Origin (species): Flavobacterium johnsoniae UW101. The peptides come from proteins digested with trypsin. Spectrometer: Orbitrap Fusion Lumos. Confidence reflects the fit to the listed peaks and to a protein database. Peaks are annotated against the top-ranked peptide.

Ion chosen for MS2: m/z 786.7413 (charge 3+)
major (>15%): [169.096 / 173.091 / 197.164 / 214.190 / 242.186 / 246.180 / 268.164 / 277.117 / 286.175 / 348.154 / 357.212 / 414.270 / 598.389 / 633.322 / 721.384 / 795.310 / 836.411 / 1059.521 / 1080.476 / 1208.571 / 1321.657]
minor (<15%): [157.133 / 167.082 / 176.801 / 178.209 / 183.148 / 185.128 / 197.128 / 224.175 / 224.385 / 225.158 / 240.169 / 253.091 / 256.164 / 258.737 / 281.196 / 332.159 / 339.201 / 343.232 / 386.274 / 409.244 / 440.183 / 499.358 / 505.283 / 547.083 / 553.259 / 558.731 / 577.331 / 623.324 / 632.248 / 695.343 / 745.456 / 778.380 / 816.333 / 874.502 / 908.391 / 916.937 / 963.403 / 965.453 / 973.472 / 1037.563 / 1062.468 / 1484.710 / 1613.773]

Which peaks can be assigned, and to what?
414.270 -> b4, 1208.571 -> y11, 721.384 -> y7, 1080.476 -> y10, 286.175 -> internal ITA, 169.096 -> internal PA, 246.180 -> y2, 268.164 -> internal PAV, 357.212 -> internal IKD, 1321.657 -> y12, 242.186 -> b2, 598.389 -> b6, 348.154 -> internal AFE, 277.117 -> internal FE, 214.190 -> a2, 836.411 -> y8, 173.091 -> internal TA, 874.502 -> b8, 577.331 -> y5, 1037.563 -> b9, 965.453 -> y9, 1484.710 -> y13, 1062.468 -> y10-H2O, 256.164 -> internal ALA, 745.456 -> b7, 224.175 -> b2-H2O, 185.128 -> internal AL, 440.183 -> internal FEY, 1613.773 -> y14, 343.232 -> b3, 386.274 -> a4, 225.158 -> b2-NH3, 332.159 -> internal YPA, 553.259 -> internal FEYI, 157.133 -> internal AL-CO

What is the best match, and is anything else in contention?
KITALAFEYIKDEDGSYPAVK
Confidence in the match: 99%

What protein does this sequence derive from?
alanine dehydrogenase (Fjoh_2909, A5FFU7), residues 139 to 159.

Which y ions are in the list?
y2, y5, y7, y8, y9, y10, y11, y12, y13 and y14.

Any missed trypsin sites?
2 in total, after K1 and K11.